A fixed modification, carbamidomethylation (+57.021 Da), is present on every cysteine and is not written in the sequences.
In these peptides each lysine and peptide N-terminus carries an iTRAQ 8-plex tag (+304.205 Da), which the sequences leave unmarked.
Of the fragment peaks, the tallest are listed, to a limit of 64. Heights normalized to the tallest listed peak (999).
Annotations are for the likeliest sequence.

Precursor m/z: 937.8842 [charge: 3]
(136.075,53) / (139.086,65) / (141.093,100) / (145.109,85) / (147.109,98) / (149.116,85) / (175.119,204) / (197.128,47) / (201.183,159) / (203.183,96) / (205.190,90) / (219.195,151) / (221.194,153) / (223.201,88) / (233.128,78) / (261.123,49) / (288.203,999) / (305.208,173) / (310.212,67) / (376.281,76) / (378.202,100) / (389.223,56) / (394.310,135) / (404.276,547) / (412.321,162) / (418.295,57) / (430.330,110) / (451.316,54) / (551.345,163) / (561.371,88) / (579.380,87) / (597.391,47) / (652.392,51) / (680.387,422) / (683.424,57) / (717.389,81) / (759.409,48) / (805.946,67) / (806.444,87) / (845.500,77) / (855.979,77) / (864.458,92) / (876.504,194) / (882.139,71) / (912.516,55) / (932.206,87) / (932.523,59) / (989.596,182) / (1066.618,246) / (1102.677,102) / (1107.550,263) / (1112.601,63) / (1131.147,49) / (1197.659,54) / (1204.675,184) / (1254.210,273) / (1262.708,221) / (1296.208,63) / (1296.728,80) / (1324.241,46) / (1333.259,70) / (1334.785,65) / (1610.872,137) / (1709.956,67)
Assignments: 175.12 [y1 +R], 288.20 [y2 +I], 717.39 [y6], 864.46 [y7 +F], 1610.87 [y11], 805.95 [y11++], 1709.96 [y12 +V], 1066.62 [y16++], 1131.15 [y17++ +E], 1204.68 [y18++ +F], 404.28 [b1 +V], 551.35 [b2 +F], 680.39 [b3 +E], 876.50 [b5 +PV], 989.60 [b6 +L], 1102.68 [b7 +I], 1262.71 [b17++], 1254.21 [b17-NH3++], 376.28 [a1], 652.39 [a3], 932.21 [precursor-NH3+++], 197.13 [internal PV], 310.21 [internal PVL], 806.44 [y11++ isotope]
Top hit: VFEPVLIVGQEKFSNIDIR [0.99]
Mods: only the fixed ones | Intensity explained: 57% | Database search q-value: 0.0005 | Order taken from the database: P4-V5, G9-K12, S14-D17

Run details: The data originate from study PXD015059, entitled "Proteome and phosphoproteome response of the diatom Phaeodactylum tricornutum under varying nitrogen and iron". The sample was prepared from Phaeodactylum tricornutum. Conditions of this sample: material: cells. Cleavage enzyme: trypsin. Data acquired on LTQ Orbitrap Velos.